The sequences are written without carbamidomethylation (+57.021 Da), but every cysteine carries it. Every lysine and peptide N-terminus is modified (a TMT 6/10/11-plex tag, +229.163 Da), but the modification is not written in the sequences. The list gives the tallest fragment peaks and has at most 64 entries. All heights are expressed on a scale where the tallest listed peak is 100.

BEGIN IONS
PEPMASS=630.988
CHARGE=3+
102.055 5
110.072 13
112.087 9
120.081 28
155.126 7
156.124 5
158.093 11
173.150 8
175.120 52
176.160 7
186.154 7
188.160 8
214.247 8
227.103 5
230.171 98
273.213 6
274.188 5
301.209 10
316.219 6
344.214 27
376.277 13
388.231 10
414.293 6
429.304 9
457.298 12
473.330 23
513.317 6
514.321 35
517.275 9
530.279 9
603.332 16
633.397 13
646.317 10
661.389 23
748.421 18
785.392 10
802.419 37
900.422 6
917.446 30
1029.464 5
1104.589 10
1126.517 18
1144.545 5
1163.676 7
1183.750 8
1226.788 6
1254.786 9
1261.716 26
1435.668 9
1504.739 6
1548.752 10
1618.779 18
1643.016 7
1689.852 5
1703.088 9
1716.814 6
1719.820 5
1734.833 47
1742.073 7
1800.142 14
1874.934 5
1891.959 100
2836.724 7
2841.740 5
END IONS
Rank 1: NLGFSPEDREENVR
Confidence: 99%
Molecular formula: C77[13C]4H128N23[15N]O28 | Share of listed intensity explained: 50% | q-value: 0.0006 | Taxon: Homo sapiens | Measured neutral mass: 1889.942 Da
Fragment annotation: 102.06 is immonium E, 112.09 is immonium R-NH3, 120.08 is immonium F, 158.09 is y1-NH3, 175.12 is y1, 230.17 is intact tag, 274.19 is y2, 316.22 is a1, 344.21 is b1, 388.23 is y3, 429.30 is a2, 457.30 is b2, 514.32 is b3, 517.28 is y4, 633.40 is a4, 646.32 is y5, 661.39 is b4, 748.42 is b5, 785.39 is y6-NH3, 802.42 is y6, 900.42 is y7-NH3, 917.45 is y7, 1029.46 is y8-NH3, 1126.52 is y9-NH3

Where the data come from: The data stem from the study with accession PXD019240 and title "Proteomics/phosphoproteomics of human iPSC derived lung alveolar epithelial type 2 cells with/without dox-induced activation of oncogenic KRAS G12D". The specimen is from Homo sapiens. Recorded for this sample: strain: iPSC line with NKX2-1 GFP and SFTPC tdTomato reporters; material: iPSC-derived alveolar epithelial type 2 cells; genotype: doxycycline-inducible KRAS G12D in AAVS1; extract: whole proteome; tmt mix: doxycycline vs vehicle. Proteolytic enzyme: trypsin. Mass spectrometer: Q Exactive HF-X. Multiply charged fragments may be listed at their singly charged m/z, since the data were charge-deconvoluted.